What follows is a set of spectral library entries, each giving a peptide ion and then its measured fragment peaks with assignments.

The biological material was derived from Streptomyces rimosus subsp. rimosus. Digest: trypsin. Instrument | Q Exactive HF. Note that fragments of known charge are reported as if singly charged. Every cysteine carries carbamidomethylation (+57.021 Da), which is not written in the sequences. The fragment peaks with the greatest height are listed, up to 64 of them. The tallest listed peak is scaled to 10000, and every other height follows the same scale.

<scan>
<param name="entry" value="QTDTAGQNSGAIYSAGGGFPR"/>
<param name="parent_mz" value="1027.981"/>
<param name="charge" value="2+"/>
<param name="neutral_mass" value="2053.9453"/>
<mass_to_charge>175.118 183.111 185.092 186.088 189.087 191.087 195.075 201.124 210.025 230.114 240.133 255.146 272.173 327.130 328.112 385.137 402.160 411.152 429.163 454.194 482.189 499.216 500.201 533.288 556.247 557.224 574.251 590.311 661.346 684.298 748.375 781.321 886.356 911.440 1000.560 1011.481 1018.987 1020.496 1024.526 1095.553 1152.582 1239.610 1299.712 1346.619 1353.655 1354.677 1481.705 1483.709 1508.789 1509.772 1511.795 1517.762 1522.711 1538.742 1540.738 1566.868 1571.770 1609.783 1710.827 1756.847 1757.896 1826.853 2019.945 2037.943</mass_to_charge>
<rel_int>1978 572 929 604 507 2989 657 526 665 601 722 699 3461 1052 868 547 615 1980 1129 1124 1492 1124 1215 1132 650 1001 796 3102 1627 1181 5749 590 603 10000 815 1505 2019 510 4733 1624 6915 6666 519 627 5585 3553 746 943 775 534 2541 5588 1204 8119 1992 1754 838 1735 517 531 561 911 2153 5185</rel_int>
<annotation>"y1" "" "" "int. GQ" "" "" "" "" "" "b2" "" "y2-NH3" "y2" "b3-H2O" "b3-NH3" "" "" "" "b4-NH3" "" "" "b5-H2O" "b5-NH3" "y5" "b6-H2O" "b6-NH3" "b6" "y6" "y7" "b7-H2O" "y8" "" "b9-NH3" "y9" "" "" "prec-H2O^2" "" "y10" "y11" "y12" "y13" "" "" "y14" "" "y15" "" "" "" "" "" "" "y16" "" "" "" "y17" "y18" "" "" "" "" ""</annotation>
</scan>
Confidence in the match: high

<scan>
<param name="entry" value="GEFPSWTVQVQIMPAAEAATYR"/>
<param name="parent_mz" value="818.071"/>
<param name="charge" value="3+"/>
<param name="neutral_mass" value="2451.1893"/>
<mass_to_charge>169.098 175.119 187.072 187.108 191.087 199.181 201.124 227.176 228.135 240.135 242.150 249.161 283.144 284.124 334.141 369.174 454.207 468.245 510.269 553.277 564.317 567.300 571.288 581.306 582.320 602.350 699.346 703.393 710.349 716.400 763.412 781.385 798.421 800.413 846.416 852.424 892.459 905.453 908.448 915.541 926.481 933.480 949.476 1006.505 1028.627 1046.563 1062.505 1080.516 1102.596 1106.581 1113.536 1119.589 1125.640 1145.640 1193.599 1214.695 1259.611 1271.707 1295.750 1321.656 1358.749 1420.736 1634.864 1752.962</mass_to_charge>
<rel_int>612 833 603 665 258 324 351 483 629 331 244 715 351 510 266 295 312 285 345 340 327 323 243 729 275 311 547 427 610 309 1310 1268 435 290 284 997 312 242 300 931 656 856 10000 275 552 511 376 1597 646 455 265 402 974 317 994 313 480 406 467 514 827 257 2703 302</rel_int>
<annotation>"int. PA" "y1" "b2" "" "" "" "int. TV" "" "int. VQ" "int. PAA" "int. QI" "" "" "" "b3" "" "" "" "y4" "" "" "" "int. PSWTV" "y5" "" "" "int. PSWTVQ" "" "y6" "" "" "y7" "" "" "" "y8" "" "" "" "" "" "" "y9" "" "" "" "y10-H2O" "y10" "" "" "b10-H2O" "" "" "" "y11" "" "b11" "" "" "y12" "" "y13" "" ""</annotation>
</scan>
Confidence in the match: high

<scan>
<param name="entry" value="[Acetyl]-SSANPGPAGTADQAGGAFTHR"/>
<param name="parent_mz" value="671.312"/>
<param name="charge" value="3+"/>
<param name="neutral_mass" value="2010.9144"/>
<mass_to_charge>155.082 159.076 169.098 175.120 181.061 186.088 199.072 199.108 212.104 217.083 218.151 224.104 226.119 242.114 244.094 252.099 252.135 260.125 270.110 273.120 288.120 295.178 309.157 312.179 323.172 366.141 380.194 384.150 401.217 413.228 444.246 534.271 539.213 560.296 608.335 631.337 649.297 667.309 684.334 688.356 745.376 795.365 812.417 816.413 866.402 904.476 925.457 927.443 927.454 944.472 1017.566 1024.457 1059.500 1130.536 1231.587 1270.597 1288.608 1359.644 1438.676 1456.696 1495.705 1513.719 1592.758 1610.771</mass_to_charge>
<rel_int>922 882 348 1354 1678 502 2842 309 508 763 391 472 489 977 328 967 529 403 3184 1372 1654 509 363 579 958 538 556 314 512 778 728 468 467 1255 632 432 316 1140 312 1412 5757 327 1816 3257 372 612 655 792 583 2676 303 410 2222 1688 1219 327 3035 732 993 4436 722 2849 2271 10000</rel_int>
<annotation>"int. PG" "int. SA" "int. PA" "y1" "" "int. AN" "b2-H2O" "" "int. NP" "b2" "" "" "int. GPA" "" "int. DQ" "" "int. PGP" "a3" "b3-H2O" "int. SAN" "b3" "" "" "y2" "int. PGPA" "" "int. PGPAG" "b4-H2O" "" "y3" "" "" "b6-NH3" "y4" "" "y5" "" "" "" "y6" "y7" "" "" "y8" "" "" "" "y9-NH3" "" "y9" "" "" "y10" "y11" "y12" "y13-H2O" "y13" "y14" "y15-H2O" "y15" "y16-H2O" "y16" "y17-H2O" "y17"</annotation>
</scan>
Confidence in the match: high